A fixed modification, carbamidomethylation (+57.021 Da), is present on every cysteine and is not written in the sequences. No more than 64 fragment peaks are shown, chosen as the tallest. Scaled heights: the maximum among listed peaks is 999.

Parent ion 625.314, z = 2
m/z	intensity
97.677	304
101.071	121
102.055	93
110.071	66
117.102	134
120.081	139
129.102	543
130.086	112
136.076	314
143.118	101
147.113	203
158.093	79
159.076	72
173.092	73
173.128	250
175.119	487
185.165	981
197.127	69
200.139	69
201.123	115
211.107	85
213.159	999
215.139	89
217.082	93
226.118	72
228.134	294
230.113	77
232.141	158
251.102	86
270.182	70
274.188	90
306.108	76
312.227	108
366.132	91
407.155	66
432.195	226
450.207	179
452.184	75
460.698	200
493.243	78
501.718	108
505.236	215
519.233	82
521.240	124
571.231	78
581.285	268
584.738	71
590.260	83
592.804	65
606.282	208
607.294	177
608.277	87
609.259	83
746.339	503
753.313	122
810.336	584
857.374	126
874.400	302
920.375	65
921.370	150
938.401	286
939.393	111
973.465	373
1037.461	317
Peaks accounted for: 175.119 y1 +R; 232.141 y2 +G; 505.236 y5 +GSE; 606.282 y6 +T; 753.313 y7 +M[Oxidation]; 810.336 y8 +G; 938.401 y9 +Q; 1037.461 y10 +V; 519.233 y10++; 213.159 b2 +VI; 312.227 b3 +V; 158.093 y1-NH3; 746.339 y8-CH4SO; 874.400 y9-CH4SO; 920.375 y9-H2O; 921.370 y9-NH3; 460.698 y9-H2O++; 973.465 y10-CH4SO; 185.165 a2; 159.076 internal TG; 200.139 internal VQ-CO; 217.082 internal SE; 228.134 internal VQ; 306.108 internal GM[Oxidation]T; 101.071 imm(Q); 102.055 imm(E)
Peptide candidates:
1. VIVQGM[Oxidation]TGSEGR - 0.99
Mods: oxidation on M6 | Theoretical neutral mass: 1248.6132 Da | Matched intensity: 58% | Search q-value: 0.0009

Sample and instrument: The peptides come from proteins digested with trypsin. Fragmentation by HCD; spectra measured on Q Exactive Plus.